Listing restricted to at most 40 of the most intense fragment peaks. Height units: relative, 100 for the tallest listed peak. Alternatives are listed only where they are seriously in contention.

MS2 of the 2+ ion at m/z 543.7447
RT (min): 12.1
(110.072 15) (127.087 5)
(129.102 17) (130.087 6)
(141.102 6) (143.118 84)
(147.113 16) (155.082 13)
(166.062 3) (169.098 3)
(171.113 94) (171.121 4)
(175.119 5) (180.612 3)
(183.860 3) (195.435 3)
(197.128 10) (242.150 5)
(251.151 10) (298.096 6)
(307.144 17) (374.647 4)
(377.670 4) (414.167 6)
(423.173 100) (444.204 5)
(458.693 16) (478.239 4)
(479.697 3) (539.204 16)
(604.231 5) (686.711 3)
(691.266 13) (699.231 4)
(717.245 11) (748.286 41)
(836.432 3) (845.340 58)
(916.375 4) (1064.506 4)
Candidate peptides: {"GLAPGSC(+57.02)HC(+57.02)K": "high"}
Modifications: carbamidomethylation on C7 and carbamidomethylation on C9; Calculated mass: 1085.4746 Da; Intensity explained: 89%; Backbone bonds with an ion: 8 of 9; Protein match: Laminin subunit alpha-2 (LAMA2, P24043); Species: Homo sapiens; Measured neutral mass: 1085.475 Da; Stretches of unproven order: G1-L2
Fragment annotation: 147.11 (y1), 307.14 (y2), 444.20 (y3), 604.23 (y4), 691.27 (y5), 748.29 (y6), 374.65 (y6++), 845.34 (y7), 423.17 (y7++), 916.38 (y8), 458.69 (y8++), 171.11 (b2), 242.15 (b3), 129.10 (y1-H2O), 130.09 (y1-NH3), 414.17 (y7-H2O++), 143.12 (a2), 127.09 (internal-PG-CO), 141.10 (internal-AP-CO), 155.08 (internal-PG), 169.10 (internal-AP), 298.10 (internal-C(+57.02)H), 539.20 (internal-PGSC(+57.02)H), 699.23 (internal-PGSC(+57.02)HC(+57.02)), 110.07 (Imm-H)

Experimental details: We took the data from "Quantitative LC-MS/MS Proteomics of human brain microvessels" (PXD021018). Derived from Homo sapiens. Sample details: material: brain microvessels; extract: tryptic peptides (FASP). The protease used was trypsin. MS/MS on Q Exactive HF, fragmentation by HCD.